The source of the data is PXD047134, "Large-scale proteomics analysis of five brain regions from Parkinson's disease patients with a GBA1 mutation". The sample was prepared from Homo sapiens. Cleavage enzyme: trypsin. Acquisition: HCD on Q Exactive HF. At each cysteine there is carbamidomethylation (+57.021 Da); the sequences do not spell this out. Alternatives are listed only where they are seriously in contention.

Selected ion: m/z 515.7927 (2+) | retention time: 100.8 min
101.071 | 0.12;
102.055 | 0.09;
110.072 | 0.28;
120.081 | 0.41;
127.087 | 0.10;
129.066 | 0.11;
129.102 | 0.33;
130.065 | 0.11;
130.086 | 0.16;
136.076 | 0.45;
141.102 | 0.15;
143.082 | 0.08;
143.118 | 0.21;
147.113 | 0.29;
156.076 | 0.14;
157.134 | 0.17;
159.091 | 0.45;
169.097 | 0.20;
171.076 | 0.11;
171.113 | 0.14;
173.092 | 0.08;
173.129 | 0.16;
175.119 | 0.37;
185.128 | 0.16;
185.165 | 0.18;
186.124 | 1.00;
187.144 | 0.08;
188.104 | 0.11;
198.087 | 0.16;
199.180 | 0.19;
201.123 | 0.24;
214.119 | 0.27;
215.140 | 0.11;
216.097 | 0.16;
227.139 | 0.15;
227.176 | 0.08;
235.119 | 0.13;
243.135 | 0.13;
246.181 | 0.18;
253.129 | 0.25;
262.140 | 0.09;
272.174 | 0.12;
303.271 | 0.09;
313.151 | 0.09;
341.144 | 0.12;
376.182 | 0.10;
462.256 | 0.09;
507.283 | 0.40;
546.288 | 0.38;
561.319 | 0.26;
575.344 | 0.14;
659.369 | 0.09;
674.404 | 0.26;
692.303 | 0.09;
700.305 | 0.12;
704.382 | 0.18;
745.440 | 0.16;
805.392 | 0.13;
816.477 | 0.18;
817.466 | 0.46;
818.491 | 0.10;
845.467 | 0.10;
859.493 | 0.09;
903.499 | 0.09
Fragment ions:
102.06  imm. E
129.10  y1-H2O
130.09  y1-NH3
147.11  y1
186.12  a2
214.12  b2
246.18  y2
462.26  y4
507.28  prec-NH3^2+
575.34  y5
704.38  y6
817.47  y7
Proposed peptides:
#1 NVLELTDVK (99%)
Modifications: none | Calculated mass: 1029.5706 Da | Precursor mass error: +0.2 ppm | Intensity explained: 29% | Bonds covered: 6 of 8 | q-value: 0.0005 | Organism: Homo sapiens | Precursor neutral mass: 1029.571 Da | Order not fixed by the main ion series: N1-V2, T6-D7
Likely co-fragmented peptide: QSAALCLLR (2+), giving y1 175.12, b2 216.10, y4 561.32, y5 674.40, y6 745.44, y7 816.48